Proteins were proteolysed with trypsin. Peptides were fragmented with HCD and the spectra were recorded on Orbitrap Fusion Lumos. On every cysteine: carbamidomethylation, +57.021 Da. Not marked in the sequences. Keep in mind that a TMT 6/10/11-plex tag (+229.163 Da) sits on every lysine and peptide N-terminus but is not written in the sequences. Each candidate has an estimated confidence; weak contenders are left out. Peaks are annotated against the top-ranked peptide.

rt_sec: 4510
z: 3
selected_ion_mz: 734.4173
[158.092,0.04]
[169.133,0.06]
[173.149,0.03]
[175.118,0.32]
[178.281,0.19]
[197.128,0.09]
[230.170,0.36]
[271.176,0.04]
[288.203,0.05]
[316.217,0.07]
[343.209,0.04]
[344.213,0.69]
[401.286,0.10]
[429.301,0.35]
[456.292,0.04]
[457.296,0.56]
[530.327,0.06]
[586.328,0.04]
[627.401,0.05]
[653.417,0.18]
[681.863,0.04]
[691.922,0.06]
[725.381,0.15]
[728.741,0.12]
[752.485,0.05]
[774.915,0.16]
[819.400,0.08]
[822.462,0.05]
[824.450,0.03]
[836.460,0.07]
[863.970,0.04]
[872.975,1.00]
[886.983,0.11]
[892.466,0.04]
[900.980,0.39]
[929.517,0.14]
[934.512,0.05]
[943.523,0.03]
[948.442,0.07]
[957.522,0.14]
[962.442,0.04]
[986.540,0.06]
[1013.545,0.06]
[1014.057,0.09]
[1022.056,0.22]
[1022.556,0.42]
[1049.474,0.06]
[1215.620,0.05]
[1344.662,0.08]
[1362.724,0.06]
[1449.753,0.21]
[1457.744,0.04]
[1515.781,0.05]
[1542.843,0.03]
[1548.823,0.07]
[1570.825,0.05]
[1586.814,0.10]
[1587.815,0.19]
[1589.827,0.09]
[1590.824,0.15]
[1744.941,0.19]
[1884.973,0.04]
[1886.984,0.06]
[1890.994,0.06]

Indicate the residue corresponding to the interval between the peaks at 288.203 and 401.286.
gap=113.083; residue=leucine or isoleucine (L/I); residue mass=113.084

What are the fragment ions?
- 175.118: y1 +R
- 288.203: y2 +I
- 401.286: y3 +I
- 530.327: y4 +E
- 819.400: y6 +CE
- 948.442: y7 +E
- 1362.724: y9 +GK
- 681.863: y9^2
- 1449.753: y10 +S
- 725.381: y10^2
- 1548.823: y11 +V
- 774.915: y11^2
- 824.450: y12^2 +V
- 1744.941: y13 +P
- 872.975: y13^2
- 929.517: y14^2 +I
- 344.213: b1 +N
- 457.296: b2 +I
- 653.417: b4 +PV
- 752.485: b5 +V
- 627.401: b8^2 +SGK
- 691.922: b9^2 +E
- 836.460: b11^2 +CE
- 900.980: b12^2 +E
- 957.522: b13^2 +I
- 1014.057: b14^2 +I
- 158.092: y1-NH3
- 271.176: y2-NH3
- 863.970: y13-H2O^2
- 892.466: b12-NH3^2
- 316.217: a1
- 429.301: a2
- 728.741: prec-NH3^3
- 169.133: int PV-CO
- 197.128: int PV
- 230.170: cleaved tag

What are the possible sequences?
NIPVVSGKECEEIIR, probability 0.99

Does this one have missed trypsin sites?
No cut occurred after K8, so the count is 1.

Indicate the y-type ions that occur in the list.
y1, y2, y3, y4, y6, y7, y9, y10, y11, y12, y13 and y14.

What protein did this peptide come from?
Fibrinogen beta chain (A0A8C0RFP0, Canis lupus), residues 236 to 250 (shared; other genes: 2).